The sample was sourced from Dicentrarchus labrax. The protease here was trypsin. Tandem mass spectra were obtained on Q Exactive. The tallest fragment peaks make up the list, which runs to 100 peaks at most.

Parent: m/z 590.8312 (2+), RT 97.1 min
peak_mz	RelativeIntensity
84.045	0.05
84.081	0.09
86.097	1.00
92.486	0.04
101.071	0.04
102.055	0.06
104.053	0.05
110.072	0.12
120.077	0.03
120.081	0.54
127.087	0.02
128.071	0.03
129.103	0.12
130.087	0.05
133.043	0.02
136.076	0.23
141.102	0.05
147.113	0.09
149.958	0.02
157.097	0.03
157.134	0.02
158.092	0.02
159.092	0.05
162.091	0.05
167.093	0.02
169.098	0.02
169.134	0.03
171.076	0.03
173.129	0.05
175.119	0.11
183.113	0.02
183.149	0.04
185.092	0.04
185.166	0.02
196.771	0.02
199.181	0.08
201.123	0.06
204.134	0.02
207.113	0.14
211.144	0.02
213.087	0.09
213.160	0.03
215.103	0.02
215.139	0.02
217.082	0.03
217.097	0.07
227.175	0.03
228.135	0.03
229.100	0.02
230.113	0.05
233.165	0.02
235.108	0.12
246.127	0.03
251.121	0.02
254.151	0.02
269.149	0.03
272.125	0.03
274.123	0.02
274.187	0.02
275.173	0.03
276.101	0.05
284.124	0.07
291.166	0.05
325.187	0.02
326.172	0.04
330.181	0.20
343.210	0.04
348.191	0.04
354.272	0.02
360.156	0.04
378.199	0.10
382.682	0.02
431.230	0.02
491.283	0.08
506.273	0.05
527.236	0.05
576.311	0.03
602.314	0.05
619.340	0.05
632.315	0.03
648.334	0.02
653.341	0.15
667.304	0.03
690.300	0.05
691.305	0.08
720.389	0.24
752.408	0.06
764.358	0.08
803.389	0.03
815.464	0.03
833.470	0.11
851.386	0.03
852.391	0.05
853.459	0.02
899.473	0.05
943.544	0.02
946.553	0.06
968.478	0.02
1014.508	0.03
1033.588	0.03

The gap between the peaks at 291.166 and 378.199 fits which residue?
The gap amounts to 87.033; the matching residue is serine (S) at residue mass 87.032.

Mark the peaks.
imm Q-NH3 at 84.05, imm K-NH3 at 84.08, imm L/I at 86.10, imm Q at 101.07, imm F at 120.08, y1-H2O at 129.10, y1-NH3 at 130.09, y1 at 147.11, internal SL-CO at 173.13, internal SL-H2O at 183.11, internal LL-CO at 199.18, internal SL at 201.12, y2 at 204.13, a2 at 207.11, internal LT at 215.14, b2-H2O at 217.10, internal LL at 227.18, internal TQ at 230.11, b2 at 235.11, y3 at 291.17, b3-H2O at 330.18, b3 at 348.19, y4 at 378.20, y5 at 491.28, y6-NH3 at 602.31, y6 at 619.34, y7 at 720.39, y8-H2O at 815.46, y8 at 833.47, y9 at 946.55, y10 at 1033.59

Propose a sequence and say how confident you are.
FSLLTQLSSGK (prob. 99%)
Probable co-eluting peptide: APDFVFYAPR (2+, m/z 591.80): b2 at 169.10, y1 at 175.12, b3 at 284.12, y3 at 343.21, y4 at 506.27, y5 at 653.34, y6 at 752.41, y7 at 899.47, y8 at 1014.51